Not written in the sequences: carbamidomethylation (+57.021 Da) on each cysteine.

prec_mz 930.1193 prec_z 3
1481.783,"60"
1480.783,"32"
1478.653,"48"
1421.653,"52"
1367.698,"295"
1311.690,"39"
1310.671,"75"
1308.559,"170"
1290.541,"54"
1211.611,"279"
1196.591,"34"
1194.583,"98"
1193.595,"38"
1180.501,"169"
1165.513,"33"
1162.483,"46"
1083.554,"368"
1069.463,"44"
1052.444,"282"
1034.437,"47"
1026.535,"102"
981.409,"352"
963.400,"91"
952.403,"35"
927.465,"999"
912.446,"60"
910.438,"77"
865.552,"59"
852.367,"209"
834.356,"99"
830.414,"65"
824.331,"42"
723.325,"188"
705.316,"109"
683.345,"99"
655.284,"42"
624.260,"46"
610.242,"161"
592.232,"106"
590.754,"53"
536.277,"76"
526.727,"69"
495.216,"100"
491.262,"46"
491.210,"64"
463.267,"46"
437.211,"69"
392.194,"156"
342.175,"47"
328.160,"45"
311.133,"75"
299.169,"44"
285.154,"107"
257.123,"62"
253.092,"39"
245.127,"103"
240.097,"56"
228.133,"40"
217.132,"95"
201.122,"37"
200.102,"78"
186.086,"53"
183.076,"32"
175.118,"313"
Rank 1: EVEHDIEEAQQIGVQGVPFFVFDR [99%]
PTMs: none | Share of listed intensity explained: 90% | Cleavages seen: 19 of 23 | From protein: DSBA oxidoreductase (Fjoh_2718, A5FGC4) | Taxon: Flavobacterium johnsoniae | Measured neutral mass: 2787.336 Da
Fragment matches: 175.118 (y1) | 186.086 (internal QG) | 200.102 (internal AQ) | 201.122 (a2) | 217.132 (internal PF-CO) | 228.133 (internal VQ) | 245.127 (internal PF) | 253.092 (internal HD) | 257.123 (internal QQ) | 285.154 (internal GVQ) | 299.169 (internal QIG) | 328.160 (internal AQQ) | 342.175 (y5²⁺) | 392.194 (internal PFF) | 437.211 (y3) | 491.210 (b8²⁺) | 491.262 (internal VPFF) | 495.216 (b4) | 526.727 (b9²⁺) | 536.277 (y4) | 590.754 (b10²⁺) | 592.232 (b5-H2O) | 610.242 (b5) | 683.345 (y5) | 705.316 (b6-H2O) | 723.325 (b6) | 830.414 (y6) | 834.356 (b7-H2O) | 852.367 (b7) | 910.438 (y7-NH3) | 927.465 (y7) | 963.400 (b8-H2O) | 981.409 (b8) | 1026.535 (y8) | 1034.437 (b9-H2O) | 1052.444 (b9) | 1083.554 (y9) | 1162.483 (b10-H2O) | 1180.501 (b10) | 1193.595 (y10-H2O) | 1194.583 (y10-NH3) | 1211.611 (y10) | 1290.541 (b11-H2O) | 1308.559 (b11) | 1310.671 (y11) | 1367.698 (y12) | 1421.653 (b12) | 1478.653 (b13) | 1480.783 (y13)

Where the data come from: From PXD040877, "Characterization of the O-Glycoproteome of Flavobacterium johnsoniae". The sample material stems from Flavobacterium johnsoniae UW101. Sample details: strain: UW101; material: soluble fraction; extract: SDS-PAGE gel bands, trypsin digest. Digestion of the proteins employed trypsin. The instrument was Orbitrap Fusion Lumos.